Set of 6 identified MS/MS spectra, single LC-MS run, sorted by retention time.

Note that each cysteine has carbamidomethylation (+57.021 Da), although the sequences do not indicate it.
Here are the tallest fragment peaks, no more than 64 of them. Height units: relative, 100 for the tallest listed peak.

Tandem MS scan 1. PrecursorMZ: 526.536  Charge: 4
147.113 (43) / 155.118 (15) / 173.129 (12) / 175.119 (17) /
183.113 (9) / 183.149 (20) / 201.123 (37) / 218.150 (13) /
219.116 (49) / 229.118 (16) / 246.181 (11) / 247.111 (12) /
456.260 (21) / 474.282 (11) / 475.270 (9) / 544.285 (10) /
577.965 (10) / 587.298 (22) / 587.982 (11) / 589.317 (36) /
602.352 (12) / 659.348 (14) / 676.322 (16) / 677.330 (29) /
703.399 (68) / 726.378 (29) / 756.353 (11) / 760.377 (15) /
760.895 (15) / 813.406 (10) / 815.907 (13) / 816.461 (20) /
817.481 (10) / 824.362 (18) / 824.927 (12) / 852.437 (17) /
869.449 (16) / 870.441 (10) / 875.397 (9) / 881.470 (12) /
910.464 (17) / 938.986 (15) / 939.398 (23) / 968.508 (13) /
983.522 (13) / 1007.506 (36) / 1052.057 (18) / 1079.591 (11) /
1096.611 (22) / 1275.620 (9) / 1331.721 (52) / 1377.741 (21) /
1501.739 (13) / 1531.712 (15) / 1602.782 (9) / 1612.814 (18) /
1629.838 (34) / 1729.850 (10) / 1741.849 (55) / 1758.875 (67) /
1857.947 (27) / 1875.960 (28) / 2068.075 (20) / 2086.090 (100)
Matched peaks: 147.11: y1 +K | 246.18: y2 +V | 173.13: y3 2+ +V | 589.32: y5 +DE | 726.38: y6 +H | 813.41: y7 +S | 910.46: y8 +P | 1007.51: y9 +P | 1875.96: y16 | 983.52: b8 | 1096.61: b9 +L | 1377.74: b12 +PPS | 1629.84: b14 +HD | 1758.88: b15 +E | 1857.95: b16 +V | 815.91: y14-NH3 2+ | 1079.59: b9-NH3 | 1612.81: b14-NH3 | 1741.85: b15-NH3 | 1052.06: precursor 2+
Likeliest peptide: KVDLQNERLPPSHDEVVK
Confidence: very high

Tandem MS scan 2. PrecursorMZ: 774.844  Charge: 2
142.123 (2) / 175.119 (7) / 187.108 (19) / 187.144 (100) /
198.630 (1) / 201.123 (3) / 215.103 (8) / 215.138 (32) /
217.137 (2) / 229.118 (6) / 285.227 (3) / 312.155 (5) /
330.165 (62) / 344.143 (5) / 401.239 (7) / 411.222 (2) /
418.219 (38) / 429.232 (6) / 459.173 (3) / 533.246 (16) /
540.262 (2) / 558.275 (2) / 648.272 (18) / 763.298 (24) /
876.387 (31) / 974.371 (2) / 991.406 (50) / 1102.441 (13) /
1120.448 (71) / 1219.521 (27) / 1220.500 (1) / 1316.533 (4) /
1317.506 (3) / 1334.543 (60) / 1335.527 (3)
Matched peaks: 175.12: y1 +R | 418.22: y3 +GW | 533.25: y4 +D | 648.27: y5 +D | 763.30: y6 +D | 876.39: y7 +L | 991.41: y8 +D | 1120.45: y9 +E | 1219.52: y10 +V | 1334.54: y11 +D | 215.14: b2 +TL | 330.17: b3 +D | 429.23: b4 +V | 558.28: b5 +E | 1102.44: y9-H2O | 1316.53: y11-H2O | 312.16: b3-H2O | 411.22: b4-H2O | 540.26: b5-H2O | 187.14: a2 | 401.24: a4 | 187.11: int DV-CO | 201.12: int LD-CO | 215.10: int DV | 229.12: int LD | 344.14: int DVE | 459.17: int DVED
Likeliest peptide: TLDVEDLDDDGWR
Confidence: very high

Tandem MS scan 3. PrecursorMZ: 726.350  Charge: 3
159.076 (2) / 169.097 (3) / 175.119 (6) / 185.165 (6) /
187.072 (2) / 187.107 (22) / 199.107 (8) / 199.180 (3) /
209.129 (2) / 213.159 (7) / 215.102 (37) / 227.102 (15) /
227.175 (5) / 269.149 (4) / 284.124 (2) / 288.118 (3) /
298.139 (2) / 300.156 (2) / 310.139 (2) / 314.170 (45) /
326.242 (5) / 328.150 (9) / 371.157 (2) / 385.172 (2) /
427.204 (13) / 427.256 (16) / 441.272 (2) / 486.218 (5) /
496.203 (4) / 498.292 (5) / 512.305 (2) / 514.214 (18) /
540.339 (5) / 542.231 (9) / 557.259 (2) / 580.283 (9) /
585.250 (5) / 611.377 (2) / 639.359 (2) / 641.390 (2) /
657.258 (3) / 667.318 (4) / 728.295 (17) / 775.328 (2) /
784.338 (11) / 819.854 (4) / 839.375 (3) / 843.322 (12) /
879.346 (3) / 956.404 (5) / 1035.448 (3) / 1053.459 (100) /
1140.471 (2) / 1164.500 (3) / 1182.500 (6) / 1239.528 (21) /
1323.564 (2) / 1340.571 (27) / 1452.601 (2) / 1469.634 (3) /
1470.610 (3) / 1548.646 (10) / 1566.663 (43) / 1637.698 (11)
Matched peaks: 175.12: y1 +R | 427.20: y3 +HD | 542.23: y4 +D | 657.26: y5 +D | 728.30: y6 +A | 843.32: y7 +D | 956.40: y8 +L | 1053.46: y9 +P | 1182.50: y10 +E | 1239.53: y11 +G | 1340.57: y12 +T | 1566.66: y14 +PE | 1637.70: y15 +A | 215.10: b2 +DV | 314.17: b3 +V | 427.26: b4 +I | 540.34: b5 +L | 611.38: b6 +A | 1035.45: y9-H2O | 1164.50: y10-H2O | 1548.65: y14-H2O | 775.33: y14-NH3 2+ | 187.11: a2 | 159.08: int TG | 169.10: int AP | 185.17: int VI-CO | 187.07: int GE | 199.11: int PE-CO | 199.18: int IL-CO | 213.16: int VI | 227.10: int PE | 227.18: int IL | 284.12: int GEP | 288.12: int ETG | 298.14: int APE | 300.16: int LDA | 310.14: int PET-H2O | 326.24: int VIL | 328.15: int PET | 385.17: int PETG | 514.21: int PETGE
Likeliest peptide: DVVILAPETGEPLDADDHDR
Confidence: very high

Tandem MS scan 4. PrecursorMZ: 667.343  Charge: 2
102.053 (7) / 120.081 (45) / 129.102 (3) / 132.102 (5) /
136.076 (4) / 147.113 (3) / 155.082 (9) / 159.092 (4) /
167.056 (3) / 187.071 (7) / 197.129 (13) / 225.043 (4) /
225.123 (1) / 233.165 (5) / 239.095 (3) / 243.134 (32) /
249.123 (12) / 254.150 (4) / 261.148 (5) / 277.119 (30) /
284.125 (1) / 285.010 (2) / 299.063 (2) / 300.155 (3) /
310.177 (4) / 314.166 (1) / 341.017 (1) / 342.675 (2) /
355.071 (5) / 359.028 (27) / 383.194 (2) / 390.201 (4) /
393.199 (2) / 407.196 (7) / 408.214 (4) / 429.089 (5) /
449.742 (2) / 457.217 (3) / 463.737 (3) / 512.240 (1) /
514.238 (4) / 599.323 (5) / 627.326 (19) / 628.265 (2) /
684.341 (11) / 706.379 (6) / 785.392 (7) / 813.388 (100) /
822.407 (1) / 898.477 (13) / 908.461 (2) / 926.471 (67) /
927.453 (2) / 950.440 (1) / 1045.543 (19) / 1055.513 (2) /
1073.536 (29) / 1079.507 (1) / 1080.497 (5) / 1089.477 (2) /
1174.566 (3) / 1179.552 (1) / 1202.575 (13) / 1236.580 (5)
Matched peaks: 132.10: y1 +I | 261.15: y2 +E | 408.21: y3 +F | 457.22: b5 | 514.24: b6 +G | 627.33: b7 +I | 314.17: b7 2+ | 684.34: b8 +G | 342.68: b8 2+ | 813.39: b9 +E | 407.20: b9 2+ | 926.47: b10 +I | 463.74: b10 2+ | 1073.54: b11 +F | 1202.58: b12 +E | 243.13: y2-H2O | 390.20: y3-H2O | 908.46: b10-H2O | 599.32: a7 | 785.39: a9 | 898.48: a10 | 1045.54: a11 | 187.07: int GE | 249.12: int FE-CO | 277.12: int FE | 300.16: int EGI | 120.08: imm(F)
Likeliest peptide: RGGGEGIGEIFEI
Confidence: very high

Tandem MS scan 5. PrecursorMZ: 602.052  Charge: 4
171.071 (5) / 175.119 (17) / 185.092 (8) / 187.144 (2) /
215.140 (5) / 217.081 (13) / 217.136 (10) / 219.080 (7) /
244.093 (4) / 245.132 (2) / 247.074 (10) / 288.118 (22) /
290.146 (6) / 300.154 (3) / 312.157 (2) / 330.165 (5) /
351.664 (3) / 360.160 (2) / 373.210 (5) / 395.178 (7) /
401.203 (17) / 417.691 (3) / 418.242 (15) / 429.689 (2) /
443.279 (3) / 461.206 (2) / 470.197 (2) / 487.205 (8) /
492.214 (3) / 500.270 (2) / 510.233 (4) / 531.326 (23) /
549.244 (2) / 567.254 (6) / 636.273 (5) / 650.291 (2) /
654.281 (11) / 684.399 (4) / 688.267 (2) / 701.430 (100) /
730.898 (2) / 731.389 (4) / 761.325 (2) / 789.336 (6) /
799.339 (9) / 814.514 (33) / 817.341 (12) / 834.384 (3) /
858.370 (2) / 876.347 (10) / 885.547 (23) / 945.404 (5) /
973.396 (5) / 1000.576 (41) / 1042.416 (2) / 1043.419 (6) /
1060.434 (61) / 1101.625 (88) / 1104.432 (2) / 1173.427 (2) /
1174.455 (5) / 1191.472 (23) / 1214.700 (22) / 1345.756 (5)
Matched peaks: 175.12: y1 +R | 290.15: y2 +D | 418.24: y3 +K | 531.33: y4 +L | 701.43: y6 +VA | 814.51: y7 +I | 885.55: y8 +A | 443.28: y8 2+ | 1000.58: y9 +D | 1101.63: y10 +T | 1214.70: y11 +I | 1345.76: y12 +M | 730.90: y13 2+ +D | 185.09: b2 +SP | 510.23: b5 +STH | 567.25: b6 +G | 654.28: b7 +S | 817.34: b8 +Y | 945.40: b9 +Q | 1060.43: b10 +D | 1191.47: b11 +M | 684.40: y6-NH3 | 492.21: b5-H2O | 549.24: b6-H2O | 636.27: b7-H2O | 799.34: b8-H2O | 1042.42: b10-H2O | 1043.42: b10-NH3 | 1174.46: b11-NH3 | 187.14: int IT-CO | 215.14: int IT | 217.08: int TD | 217.14: int MI-CO | 219.08: int DM-CO | 244.09: int QD | 245.13: int MI | 247.07: int DM | 288.12: int TDA | 300.15: int DAI | 312.16: int ITD-H2O | 330.17: int ITD | 360.16: int DMI | 401.20: int ITDA | 461.21: int DMIT
Likeliest peptide: SPSTHGSYQDMITDAIVALKDR
Confidence: very high

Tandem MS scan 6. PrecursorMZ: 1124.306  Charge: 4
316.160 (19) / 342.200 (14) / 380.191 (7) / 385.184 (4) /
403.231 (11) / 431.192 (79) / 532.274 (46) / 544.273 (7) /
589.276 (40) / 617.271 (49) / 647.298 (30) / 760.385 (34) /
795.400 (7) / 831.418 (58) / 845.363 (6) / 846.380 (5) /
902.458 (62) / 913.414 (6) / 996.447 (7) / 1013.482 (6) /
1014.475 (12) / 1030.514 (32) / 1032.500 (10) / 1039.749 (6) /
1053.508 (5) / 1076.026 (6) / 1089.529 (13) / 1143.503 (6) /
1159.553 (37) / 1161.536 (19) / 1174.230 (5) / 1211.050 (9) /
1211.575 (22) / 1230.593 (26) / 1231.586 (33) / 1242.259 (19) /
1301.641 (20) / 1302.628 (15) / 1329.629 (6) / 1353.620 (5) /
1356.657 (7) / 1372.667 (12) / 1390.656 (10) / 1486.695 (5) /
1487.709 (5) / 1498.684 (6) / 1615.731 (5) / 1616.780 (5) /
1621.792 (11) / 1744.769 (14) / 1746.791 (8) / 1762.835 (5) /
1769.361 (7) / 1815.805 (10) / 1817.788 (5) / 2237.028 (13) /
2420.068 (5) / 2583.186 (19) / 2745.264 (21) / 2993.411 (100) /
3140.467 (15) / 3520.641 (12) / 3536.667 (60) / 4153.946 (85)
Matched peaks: 403.23: y3 +VER | 532.27: y4 +E | 647.30: y5 +D | 760.39: y6 +L | 831.42: y7 +A | 902.46: y8 +A | 1030.51: y9 +Q | 1159.55: y10 +E | 1230.59: y11 +A | 1301.64: y12 +A | 1372.67: y13 +A | 1486.70: y14 +N | 1615.73: y15 +E | 1744.77: y16 +E | 1815.81: y17 +A | 2583.19: y23 | 3536.67: y32 | 342.20: b3 +LDI | 1013.48: y9-NH3 | 1487.71: y27-H2O 2+ | 431.19: int PAFD | 617.27: int PAFDW | 1231.59: y11 M+1
Likeliest peptide: LDIPAFDWPQATFPALKYPLEQHAEENAAAEQAALDEVER
Confidence: high

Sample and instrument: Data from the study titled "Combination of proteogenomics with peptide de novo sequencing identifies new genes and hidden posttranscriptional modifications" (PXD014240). Organism of origin: Sordaria macrospora. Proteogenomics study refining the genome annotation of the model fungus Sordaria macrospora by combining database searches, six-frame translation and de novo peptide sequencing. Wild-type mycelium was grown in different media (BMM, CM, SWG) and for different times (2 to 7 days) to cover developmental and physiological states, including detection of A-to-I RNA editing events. Experimental condition: strain: R19027 (wild type); genotype: wild type; genome: PRJNA391581; material: mycelium; time: 7 days; medium: BMM liquid medium; method: trypsin digestion, pH 8. Proteolysis: trypsin.